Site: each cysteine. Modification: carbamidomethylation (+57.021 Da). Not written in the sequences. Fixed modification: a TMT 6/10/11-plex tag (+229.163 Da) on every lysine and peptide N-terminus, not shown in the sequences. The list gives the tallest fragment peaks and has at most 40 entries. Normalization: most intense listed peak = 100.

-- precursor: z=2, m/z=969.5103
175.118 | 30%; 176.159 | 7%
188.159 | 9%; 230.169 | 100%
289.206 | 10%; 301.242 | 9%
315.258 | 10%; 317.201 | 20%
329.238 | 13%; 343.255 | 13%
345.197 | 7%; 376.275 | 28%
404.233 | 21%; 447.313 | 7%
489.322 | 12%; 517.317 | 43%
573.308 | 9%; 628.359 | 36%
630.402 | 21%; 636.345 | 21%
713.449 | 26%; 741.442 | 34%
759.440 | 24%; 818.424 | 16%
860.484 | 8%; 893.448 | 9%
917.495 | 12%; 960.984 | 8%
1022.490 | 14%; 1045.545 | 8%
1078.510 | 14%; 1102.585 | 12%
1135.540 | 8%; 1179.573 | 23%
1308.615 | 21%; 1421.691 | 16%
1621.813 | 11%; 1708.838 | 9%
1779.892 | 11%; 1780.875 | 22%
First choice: SSLIETGQGAEGGFSLR - secure, 99%
Modifications: only the fixed ones
Molecular formula: C80[13C]4H137N22[15N]O29
Monoisotopic mass: 1937.0057 Da
Matched intensity: 56%
Bonds covered: 10 of 16
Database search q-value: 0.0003
Source protein: Regulator of G-protein signaling 3 (Rgs3, Q9DC04)
Position in protein: 685-701
Protein's organism: Mus musculus
Fragment matches:
175.118 | 30% "y1"; 176.159 | 7% "?"
188.159 | 9% "?"; 230.169 | 100% "cleaved tag"
289.206 | 10% "a1"; 301.242 | 9% "?"
315.258 | 10% "?"; 317.201 | 20% "b1"
329.238 | 13% "?"; 343.255 | 13% "?"
345.197 | 7% "?"; 376.275 | 28% "?"
404.233 | 21% "b2"; 447.313 | 7% "?"
489.322 | 12% "a3"; 517.317 | 43% "b3"
573.308 | 9% "?"; 628.359 | 36% "?"
630.402 | 21% "b4"; 636.345 | 21% "y6"
713.449 | 26% "?"; 741.442 | 34% "?"
759.440 | 24% "b5"; 818.424 | 16% "?"
860.484 | 8% "b6"; 893.448 | 9% "y9"
917.495 | 12% "?"; 960.984 | 8% "prec-NH3²⁺"
1022.490 | 14% "?"; 1045.545 | 8% "?"
1078.510 | 14% "?"; 1102.585 | 12% "b9"
1135.540 | 8% "?"; 1179.573 | 23% "y12"
1308.615 | 21% "y13"; 1421.691 | 16% "y14"
1621.813 | 11% "y16"; 1708.838 | 9% "?"
1779.892 | 11% "?"; 1780.875 | 22% "?"

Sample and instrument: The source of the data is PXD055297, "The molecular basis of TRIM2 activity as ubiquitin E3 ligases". Organisms in this study: Homo sapiens and Mus musculus. Conditions of this sample: method: TMT isobaric labelling, high pH reversed-phase fractionation, nanoLC-MS/MS DDA; fraction: fraction 11. For digestion, trypsin was used. Acquired with HCD fragmentation.